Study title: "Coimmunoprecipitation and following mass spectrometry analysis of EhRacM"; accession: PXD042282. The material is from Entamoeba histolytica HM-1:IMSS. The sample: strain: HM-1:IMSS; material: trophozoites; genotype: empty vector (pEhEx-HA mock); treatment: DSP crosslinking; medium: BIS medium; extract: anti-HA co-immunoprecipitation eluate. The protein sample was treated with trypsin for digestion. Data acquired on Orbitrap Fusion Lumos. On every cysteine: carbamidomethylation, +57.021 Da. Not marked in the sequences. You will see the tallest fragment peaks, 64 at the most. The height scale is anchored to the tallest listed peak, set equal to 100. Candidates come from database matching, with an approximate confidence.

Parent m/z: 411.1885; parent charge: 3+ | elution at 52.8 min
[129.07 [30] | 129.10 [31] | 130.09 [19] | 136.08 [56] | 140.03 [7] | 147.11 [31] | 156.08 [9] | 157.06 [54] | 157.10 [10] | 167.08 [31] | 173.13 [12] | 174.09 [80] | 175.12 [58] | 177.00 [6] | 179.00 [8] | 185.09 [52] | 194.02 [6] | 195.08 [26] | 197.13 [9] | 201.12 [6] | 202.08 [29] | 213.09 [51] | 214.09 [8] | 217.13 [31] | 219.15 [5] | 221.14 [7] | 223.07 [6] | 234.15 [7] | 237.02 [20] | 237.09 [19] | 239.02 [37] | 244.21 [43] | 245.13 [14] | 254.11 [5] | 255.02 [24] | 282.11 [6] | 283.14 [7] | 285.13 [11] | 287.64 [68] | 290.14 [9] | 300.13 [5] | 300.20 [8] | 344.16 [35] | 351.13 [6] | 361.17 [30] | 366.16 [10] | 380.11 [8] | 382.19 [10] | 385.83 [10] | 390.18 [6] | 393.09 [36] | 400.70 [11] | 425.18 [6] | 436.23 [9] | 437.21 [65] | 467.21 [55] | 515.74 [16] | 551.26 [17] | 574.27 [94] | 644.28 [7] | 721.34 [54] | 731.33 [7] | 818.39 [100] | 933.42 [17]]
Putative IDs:
* NSPDPFHFDR [99%]
PTMs: none
Error: +1.5 ppm
Intensity explained: 60%
Bond coverage: 8 of 9
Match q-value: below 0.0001
Taxon: Entamoeba histolytica
Peak identities:
m/z 175.12: y1
m/z 290.14: y2
m/z 437.21: y3
m/z 574.27: y4
m/z 287.64: y4 2+
m/z 721.34: y5
m/z 361.17: y5 2+
m/z 818.39: y6
m/z 933.42: y7
m/z 467.21: y7 2+
m/z 515.74: y8 2+
m/z 344.16: y8 3+
m/z 202.08: b2
m/z 400.70: y6-H2O 2+
m/z 282.11: b3-NH3
m/z 174.09: a2
m/z 157.10: int(SP-CO)
m/z 167.08: int(SP-H2O)
m/z 185.09: int(SP)
m/z 213.09: int(PD)
m/z 217.13: int(PF-CO)
m/z 245.13: int(PF)
m/z 285.13: int(FH)
m/z 382.19: int(PFH)
m/z 644.28: int(PFHFD)